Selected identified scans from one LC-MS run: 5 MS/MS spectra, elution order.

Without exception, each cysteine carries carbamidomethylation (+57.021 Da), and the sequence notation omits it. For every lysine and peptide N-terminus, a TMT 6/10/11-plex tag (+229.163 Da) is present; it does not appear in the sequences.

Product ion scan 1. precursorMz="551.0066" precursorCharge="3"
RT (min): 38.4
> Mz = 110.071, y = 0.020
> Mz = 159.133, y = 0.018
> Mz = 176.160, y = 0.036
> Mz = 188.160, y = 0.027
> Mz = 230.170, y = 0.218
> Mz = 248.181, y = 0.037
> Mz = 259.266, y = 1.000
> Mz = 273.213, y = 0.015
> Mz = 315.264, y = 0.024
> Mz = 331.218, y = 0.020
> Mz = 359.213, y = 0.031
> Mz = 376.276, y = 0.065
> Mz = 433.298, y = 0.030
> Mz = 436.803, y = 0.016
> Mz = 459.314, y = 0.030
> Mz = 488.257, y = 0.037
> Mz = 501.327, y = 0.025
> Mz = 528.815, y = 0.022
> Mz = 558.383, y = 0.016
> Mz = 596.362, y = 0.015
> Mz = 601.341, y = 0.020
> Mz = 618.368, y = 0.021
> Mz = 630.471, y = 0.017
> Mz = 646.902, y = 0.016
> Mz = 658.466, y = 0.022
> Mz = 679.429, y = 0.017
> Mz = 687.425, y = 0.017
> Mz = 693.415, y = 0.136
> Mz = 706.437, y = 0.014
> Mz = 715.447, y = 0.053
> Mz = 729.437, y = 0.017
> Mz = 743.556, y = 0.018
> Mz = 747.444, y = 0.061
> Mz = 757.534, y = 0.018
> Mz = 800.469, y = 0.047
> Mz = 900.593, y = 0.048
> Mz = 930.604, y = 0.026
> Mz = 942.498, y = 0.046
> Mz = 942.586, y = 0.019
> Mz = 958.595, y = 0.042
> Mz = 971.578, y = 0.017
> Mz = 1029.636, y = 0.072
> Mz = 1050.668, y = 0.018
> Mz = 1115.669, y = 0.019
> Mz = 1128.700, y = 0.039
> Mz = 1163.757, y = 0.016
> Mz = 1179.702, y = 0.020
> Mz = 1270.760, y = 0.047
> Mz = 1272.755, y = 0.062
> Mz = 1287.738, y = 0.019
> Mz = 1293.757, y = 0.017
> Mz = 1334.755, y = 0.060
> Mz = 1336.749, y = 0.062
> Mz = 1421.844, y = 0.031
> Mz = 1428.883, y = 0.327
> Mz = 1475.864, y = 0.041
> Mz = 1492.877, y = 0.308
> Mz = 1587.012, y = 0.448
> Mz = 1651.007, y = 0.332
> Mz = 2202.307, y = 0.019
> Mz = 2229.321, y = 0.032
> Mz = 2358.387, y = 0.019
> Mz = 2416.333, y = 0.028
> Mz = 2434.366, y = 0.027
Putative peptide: AKLEEVM(ox)K 90%
Bonds covered: 5 of 7
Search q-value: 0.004
Precursor neutral mass: 1649.998 Da
Matched peaks:
- 230.170: whole tag
- 273.213: a1
- 376.276: y1
- 459.314: y2-CH4SO
- 558.383: y3-CH4SO
- 630.471: a2
- 658.466: b2
- 687.425: y4-CH4SO
- 743.556: a3
- 900.593: b4
- 1029.636: b5
- 1128.700: b6
- 1651.007: precursor

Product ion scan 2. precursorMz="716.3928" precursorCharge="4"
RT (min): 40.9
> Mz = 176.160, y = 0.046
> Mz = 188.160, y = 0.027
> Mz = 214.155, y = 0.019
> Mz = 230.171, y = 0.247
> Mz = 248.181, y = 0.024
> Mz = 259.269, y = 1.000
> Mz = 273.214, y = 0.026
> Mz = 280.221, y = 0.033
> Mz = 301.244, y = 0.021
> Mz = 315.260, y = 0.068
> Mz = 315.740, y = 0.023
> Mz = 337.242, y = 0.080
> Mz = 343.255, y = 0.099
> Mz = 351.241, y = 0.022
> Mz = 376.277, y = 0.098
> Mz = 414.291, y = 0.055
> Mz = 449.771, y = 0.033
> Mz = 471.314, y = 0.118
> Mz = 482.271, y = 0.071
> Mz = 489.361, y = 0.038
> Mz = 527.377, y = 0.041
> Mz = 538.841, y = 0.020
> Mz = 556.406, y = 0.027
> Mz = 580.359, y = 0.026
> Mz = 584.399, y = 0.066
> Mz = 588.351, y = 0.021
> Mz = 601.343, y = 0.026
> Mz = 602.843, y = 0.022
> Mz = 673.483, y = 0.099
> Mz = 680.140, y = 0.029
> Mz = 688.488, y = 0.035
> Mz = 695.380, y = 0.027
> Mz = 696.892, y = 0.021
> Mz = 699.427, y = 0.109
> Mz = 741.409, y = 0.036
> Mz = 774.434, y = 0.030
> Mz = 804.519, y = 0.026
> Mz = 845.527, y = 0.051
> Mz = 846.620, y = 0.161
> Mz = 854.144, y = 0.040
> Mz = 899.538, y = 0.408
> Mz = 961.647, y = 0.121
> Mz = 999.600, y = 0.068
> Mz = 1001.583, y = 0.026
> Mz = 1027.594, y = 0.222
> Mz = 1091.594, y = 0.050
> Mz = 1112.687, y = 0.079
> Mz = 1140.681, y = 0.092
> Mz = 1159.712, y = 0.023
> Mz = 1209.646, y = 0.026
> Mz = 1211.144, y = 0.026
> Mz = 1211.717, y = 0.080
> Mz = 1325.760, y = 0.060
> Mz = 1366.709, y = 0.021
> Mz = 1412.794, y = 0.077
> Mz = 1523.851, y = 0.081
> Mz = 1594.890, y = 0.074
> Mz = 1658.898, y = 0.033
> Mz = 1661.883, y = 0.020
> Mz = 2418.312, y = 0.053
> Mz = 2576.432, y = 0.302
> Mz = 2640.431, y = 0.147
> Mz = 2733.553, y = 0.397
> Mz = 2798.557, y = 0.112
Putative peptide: KNM(ox)DQIANSYM(ox)DDKIK 90%
Bonds covered: 10 of 15
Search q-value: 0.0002
Precursor neutral mass: 2861.542 Da
Matched peaks:
- 230.171: whole tag
- 351.241: b2 2+
- 376.277: y1
- 482.271: b4 2+
- 489.361: y2
- 538.841: y5 2+
- 602.843: b6 2+
- 673.483: a2
- 695.380: b8 2+
- 846.620: y3
- 899.538: b4-CH4SO
- 961.647: y4
- 1027.594: b5-CH4SO
- 1091.594: b5
- 1140.681: b6-CH4SO
- 1159.712: y6-CH4SO
- 1211.717: b7-CH4SO
- 1325.760: b8-CH4SO
- 1412.794: b9-CH4SO
- 1523.851: y9-CH4SO
- 1594.890: y10-CH4SO
- 1658.898: y10

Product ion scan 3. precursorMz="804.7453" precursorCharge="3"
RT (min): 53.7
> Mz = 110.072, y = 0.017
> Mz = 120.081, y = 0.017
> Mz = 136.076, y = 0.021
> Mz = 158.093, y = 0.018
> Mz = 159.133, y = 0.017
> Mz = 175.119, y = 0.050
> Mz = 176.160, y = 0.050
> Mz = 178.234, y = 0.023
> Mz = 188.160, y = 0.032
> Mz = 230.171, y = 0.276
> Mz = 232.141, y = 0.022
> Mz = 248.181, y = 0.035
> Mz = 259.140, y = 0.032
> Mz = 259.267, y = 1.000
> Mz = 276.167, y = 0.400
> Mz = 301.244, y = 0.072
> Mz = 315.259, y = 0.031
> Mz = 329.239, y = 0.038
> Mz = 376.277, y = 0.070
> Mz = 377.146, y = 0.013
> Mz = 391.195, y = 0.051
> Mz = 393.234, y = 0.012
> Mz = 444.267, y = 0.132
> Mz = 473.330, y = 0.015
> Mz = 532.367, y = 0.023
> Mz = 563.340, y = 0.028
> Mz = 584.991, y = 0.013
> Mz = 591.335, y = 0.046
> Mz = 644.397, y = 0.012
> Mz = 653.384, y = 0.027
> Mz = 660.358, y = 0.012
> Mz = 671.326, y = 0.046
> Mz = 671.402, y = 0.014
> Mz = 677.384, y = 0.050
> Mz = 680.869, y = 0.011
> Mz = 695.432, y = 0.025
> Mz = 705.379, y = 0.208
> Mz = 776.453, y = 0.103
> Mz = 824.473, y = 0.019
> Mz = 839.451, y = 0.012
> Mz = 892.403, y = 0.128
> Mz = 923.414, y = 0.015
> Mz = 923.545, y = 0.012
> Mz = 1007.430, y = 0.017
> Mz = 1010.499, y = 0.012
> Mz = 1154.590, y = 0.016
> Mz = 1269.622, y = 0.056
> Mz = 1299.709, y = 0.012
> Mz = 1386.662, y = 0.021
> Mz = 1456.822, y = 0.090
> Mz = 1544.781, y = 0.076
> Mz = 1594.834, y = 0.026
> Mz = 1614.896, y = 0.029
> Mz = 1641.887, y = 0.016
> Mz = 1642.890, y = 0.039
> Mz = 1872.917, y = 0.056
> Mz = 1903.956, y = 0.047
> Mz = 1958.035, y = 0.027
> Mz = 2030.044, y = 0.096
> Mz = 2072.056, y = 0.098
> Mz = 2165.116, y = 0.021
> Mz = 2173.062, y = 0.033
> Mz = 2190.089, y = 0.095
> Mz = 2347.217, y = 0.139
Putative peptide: VDFNVPM(ox)KDGEVTDDTR 99%
Bonds covered: 9 of 16
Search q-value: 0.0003
Precursor neutral mass: 2411.214 Da
Matched peaks:
- 120.081: immonium F
- 158.093: y1-NH3
- 175.119: y1
- 230.171: whole tag
- 259.140: y2-NH3
- 276.167: y2
- 301.244: a1
- 329.239: b1
- 377.146: int(DFN)
- 391.195: y3
- 444.267: b2
- 563.340: a3
- 591.335: b3
- 677.384: a4
- 705.379: b4
- 892.403: y8
- 1007.430: y9
- 1456.822: b9-CH4SO
- 1544.781: y12-CH4SO
- 1642.890: b11-CH4SO
- 1958.035: b14-CH4SO

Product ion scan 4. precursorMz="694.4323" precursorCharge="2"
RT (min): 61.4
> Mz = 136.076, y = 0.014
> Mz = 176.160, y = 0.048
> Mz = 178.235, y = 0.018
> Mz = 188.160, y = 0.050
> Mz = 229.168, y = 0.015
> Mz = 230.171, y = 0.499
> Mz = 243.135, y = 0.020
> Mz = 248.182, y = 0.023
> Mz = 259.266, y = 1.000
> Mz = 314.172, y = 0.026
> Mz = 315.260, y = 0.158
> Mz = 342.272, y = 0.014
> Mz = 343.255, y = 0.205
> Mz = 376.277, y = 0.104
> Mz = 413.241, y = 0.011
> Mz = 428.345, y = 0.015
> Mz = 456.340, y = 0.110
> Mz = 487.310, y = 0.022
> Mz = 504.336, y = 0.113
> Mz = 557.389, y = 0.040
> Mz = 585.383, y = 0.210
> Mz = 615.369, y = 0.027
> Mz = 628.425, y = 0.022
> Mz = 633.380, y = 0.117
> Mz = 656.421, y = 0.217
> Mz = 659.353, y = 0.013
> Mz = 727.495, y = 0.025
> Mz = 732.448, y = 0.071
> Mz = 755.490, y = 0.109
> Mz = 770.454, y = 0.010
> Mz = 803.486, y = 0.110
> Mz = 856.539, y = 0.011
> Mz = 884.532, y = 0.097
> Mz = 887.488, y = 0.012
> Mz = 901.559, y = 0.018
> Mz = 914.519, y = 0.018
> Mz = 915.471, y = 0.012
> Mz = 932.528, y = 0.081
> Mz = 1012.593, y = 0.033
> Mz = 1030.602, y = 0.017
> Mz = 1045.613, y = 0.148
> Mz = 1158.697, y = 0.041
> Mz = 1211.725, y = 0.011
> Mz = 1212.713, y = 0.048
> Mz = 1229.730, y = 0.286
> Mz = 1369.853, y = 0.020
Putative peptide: ILEAVEQK 99%
Bonds covered: 7 of 7
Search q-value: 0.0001
Precursor neutral mass: 1386.850 Da
Matched peaks:
- 230.171: whole tag
- 243.135: int(LE)
- 314.172: int(LEA)
- 315.260: a1
- 343.255: b1
- 376.277: y1
- 413.241: int(LEAV)
- 428.345: a2
- 456.340: b2
- 487.310: y2-NH3
- 504.336: y2
- 557.389: a3
- 585.383: b3
- 615.369: y3-H2O
- 628.425: a4
- 633.380: y3
- 656.421: b4
- 727.495: a5
- 732.448: y4
- 755.490: b5
- 803.486: y5
- 856.539: a6
- 884.532: b6
- 914.519: y6-H2O
- 932.528: y6
- 1012.593: b7
- 1045.613: y7

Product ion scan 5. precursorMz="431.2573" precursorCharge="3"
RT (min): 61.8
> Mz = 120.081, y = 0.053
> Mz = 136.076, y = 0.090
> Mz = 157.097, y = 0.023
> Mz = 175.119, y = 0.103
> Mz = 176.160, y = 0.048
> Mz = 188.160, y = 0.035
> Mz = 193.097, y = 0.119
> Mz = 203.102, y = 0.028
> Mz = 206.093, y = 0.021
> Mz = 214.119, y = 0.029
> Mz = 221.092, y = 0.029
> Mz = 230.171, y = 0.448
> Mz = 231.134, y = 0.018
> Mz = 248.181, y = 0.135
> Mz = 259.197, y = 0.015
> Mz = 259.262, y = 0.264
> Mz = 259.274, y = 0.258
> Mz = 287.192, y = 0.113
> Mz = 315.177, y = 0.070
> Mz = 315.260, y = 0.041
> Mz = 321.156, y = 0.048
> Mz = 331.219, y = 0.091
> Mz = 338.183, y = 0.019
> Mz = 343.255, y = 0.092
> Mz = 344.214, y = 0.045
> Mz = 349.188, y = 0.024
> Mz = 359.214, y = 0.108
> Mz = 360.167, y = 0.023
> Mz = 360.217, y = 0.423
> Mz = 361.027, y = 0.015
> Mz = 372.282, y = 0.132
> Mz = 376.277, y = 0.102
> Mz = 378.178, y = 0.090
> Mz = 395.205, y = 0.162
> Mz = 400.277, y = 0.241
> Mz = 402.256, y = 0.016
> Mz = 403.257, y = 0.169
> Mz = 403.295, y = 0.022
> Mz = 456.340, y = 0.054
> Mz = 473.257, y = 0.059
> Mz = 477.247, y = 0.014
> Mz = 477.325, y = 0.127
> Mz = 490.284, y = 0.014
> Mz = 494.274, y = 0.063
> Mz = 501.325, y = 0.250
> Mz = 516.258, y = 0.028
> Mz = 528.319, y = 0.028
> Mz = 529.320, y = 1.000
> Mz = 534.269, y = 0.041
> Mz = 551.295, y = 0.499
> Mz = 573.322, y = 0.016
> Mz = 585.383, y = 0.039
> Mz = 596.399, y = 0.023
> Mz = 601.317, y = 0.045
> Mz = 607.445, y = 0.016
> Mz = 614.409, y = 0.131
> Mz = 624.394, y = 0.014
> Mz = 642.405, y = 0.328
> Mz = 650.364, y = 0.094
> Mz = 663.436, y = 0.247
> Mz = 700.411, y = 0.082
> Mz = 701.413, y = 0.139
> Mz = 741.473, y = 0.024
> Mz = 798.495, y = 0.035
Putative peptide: GLELVGVGYR 99%
Bonds covered: 9 of 9
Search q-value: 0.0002
Precursor neutral mass: 1290.750 Da
Matched peaks:
- 136.076: immonium Y
- 157.097: int(VG)
- 175.119: y1
- 193.097: int(GY-CO)
- 214.119: int(GVG)
- 221.092: int(GY)
- 230.171: whole tag
- 259.197: a1
- 287.192: b1
- 321.156: y2-NH3
- 338.183: y2
- 372.282: a2
- 378.178: y3-NH3
- 395.205: y3
- 400.277: b2
- 477.247: y4-NH3
- 494.274: y4
- 501.325: a3
- 529.320: b3
- 534.269: y5-NH3
- 551.295: y5
- 614.409: a4
- 624.394: b4-H2O
- 642.405: b4
- 650.364: y6
- 741.473: b5
- 798.495: b6

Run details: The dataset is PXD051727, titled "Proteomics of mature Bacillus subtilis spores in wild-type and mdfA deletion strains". The origin of the sample is Bacillus subtilis PY79. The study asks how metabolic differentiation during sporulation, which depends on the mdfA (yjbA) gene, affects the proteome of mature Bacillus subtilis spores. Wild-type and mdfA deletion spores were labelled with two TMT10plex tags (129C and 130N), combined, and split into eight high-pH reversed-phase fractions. Sample conditions: strain: PY79; material: mature spores; extract: high pH reversed-phase peptide fraction; fraction: 4. Protease: trypsin. The experiment used Orbitrap Fusion as its mass spectrometer.